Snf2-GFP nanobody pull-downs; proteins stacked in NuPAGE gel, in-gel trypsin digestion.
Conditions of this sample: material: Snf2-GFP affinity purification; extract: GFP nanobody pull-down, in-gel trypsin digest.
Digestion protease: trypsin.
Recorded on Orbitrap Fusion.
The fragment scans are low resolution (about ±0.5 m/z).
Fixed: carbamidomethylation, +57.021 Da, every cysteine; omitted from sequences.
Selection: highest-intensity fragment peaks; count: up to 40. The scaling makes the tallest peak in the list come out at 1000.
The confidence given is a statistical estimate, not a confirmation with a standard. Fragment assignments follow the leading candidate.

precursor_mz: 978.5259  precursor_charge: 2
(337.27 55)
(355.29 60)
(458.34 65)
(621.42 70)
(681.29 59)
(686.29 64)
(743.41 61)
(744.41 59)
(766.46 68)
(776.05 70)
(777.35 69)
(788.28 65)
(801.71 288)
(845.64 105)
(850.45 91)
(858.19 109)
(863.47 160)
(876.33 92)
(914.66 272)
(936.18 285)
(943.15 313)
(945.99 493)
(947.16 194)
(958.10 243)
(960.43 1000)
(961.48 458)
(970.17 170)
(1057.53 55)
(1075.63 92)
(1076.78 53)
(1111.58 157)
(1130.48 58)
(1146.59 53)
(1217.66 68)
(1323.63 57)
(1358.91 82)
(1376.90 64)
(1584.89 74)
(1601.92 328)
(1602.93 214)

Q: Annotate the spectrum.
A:
845.64,y7
960.43,y8
1075.63,y9
1376.90,y11
1601.92,y13
801.71,y13^2
858.19,y14^2
914.66,y15^2
355.29,b3
766.46,b6
1111.58,b9
458.34,y4-NH3
1057.53,y9-H2O
1584.89,y13-NH3
337.27,b3-H2O
863.47,b7-H2O
961.48,y8 13C
1076.78,y9 13C
1602.93,y13 13C

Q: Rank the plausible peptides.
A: KLLPQWDDDQIESLKK - confident

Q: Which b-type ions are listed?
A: b3, b6 and b9.

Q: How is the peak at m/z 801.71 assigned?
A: mz=801.71; ion=y13^2; description=the last 13 residues (PQWDDDQIESLKK), charge 2+